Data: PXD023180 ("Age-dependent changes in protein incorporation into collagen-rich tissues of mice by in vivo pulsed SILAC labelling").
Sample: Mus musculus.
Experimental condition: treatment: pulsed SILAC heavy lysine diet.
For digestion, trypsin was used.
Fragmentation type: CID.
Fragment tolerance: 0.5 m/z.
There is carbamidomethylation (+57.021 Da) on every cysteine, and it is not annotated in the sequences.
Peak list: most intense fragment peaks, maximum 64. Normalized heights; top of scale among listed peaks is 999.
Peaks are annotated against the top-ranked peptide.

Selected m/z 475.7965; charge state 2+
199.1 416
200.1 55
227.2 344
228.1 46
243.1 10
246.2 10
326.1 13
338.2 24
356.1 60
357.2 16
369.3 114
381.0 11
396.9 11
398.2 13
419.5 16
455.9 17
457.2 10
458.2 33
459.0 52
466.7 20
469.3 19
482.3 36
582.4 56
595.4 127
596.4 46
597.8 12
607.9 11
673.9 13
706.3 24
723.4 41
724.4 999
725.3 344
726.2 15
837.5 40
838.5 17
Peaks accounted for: 369.3 y(3) +SEK[Label:13C(6)] | 482.3 y(4) +L | 595.4 y(5) +I | 724.4 y(6) +E | 837.5 y(7) +I | 227.2 b(2) +LI | 356.1 b(3) +E | 469.3 b(4) +I | 582.4 b(5) +L | 706.3 y(6)-H2O | 338.2 b(3)-H2O | 199.1 a(2) | 357.2 b(3) M+1 | 596.4 y(5) M+1 | 725.3 y(6) M+1 | 838.5 y(7) M+1
Sequence: LIEILSEK[Label:13C(6)] (confidence 0.99)
PTMs: a heavy SILAC label on K8; Chemical formula: C37[13C]6H77N9O14; Matched intensity: 87%; Cleavages seen: 5 of 7; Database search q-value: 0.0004; Protein: Ribosome-binding protein 1 (Rrbp1, Q99PL5); Residues: 873-880; Taxon: Mus musculus; Residues whose order the peaks leave open: S6-K8